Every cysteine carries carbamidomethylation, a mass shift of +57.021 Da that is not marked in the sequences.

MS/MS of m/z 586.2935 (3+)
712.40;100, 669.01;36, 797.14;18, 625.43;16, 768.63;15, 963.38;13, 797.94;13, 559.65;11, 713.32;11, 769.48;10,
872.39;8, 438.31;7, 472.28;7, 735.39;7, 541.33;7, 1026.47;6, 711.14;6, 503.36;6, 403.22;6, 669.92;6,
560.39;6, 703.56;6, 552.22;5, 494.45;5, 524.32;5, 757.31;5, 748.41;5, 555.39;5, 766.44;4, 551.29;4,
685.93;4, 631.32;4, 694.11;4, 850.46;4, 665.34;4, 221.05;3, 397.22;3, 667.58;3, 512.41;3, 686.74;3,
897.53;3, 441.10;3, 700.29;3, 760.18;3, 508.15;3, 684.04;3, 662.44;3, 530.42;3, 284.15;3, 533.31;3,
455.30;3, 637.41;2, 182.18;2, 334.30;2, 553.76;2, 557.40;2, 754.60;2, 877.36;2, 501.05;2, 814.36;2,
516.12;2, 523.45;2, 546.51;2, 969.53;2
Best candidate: YGISSMIQSQEK[Label:13C(6)15N(2)]PDR[Label:13C(6)15N(4)], very high, 99%
Calculated mass: 1755.8581 Da | Precursor mass error: +0.4 ppm | Bonds covered: 11 of 14 | Source protein: Aspartate--tRNA ligase, cytoplasmic (DARS1, P14868) | Taxon: Homo sapiens | Neutral mass: 1755.859 Da
Peak labels:
y3	397.22
y4	533.31
y5	662.44
y7	877.36
y8++	503.36
y9++	559.65
y10++	625.43
y11++	669.01
y12++	712.40
y13++	768.63
y14++	797.14
b2	221.05
b3	334.30
b5	508.15
b4-H2O	403.22

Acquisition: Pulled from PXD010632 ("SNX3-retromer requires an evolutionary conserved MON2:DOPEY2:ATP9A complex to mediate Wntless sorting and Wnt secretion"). Sampled organism(s): Homo sapiens. The study identifies interaction partners of the retromer-associated sorting nexin SNX3 in human cells to understand how SNX3-retromer sorts the Wnt chaperone Wntless. GFP, GFP-SNX3 and GFP-SNX12 expressing RPE-1 cells were SILAC-labelled, immunoisolated with GFP traps, pooled and analysed together in one multiplexed LC-MS/MS dataset. Digestion was done with trypsin. Instrument: LTQ Orbitrap Velos (fragmentation by CID). Fragment tolerance: 0.5 m/z.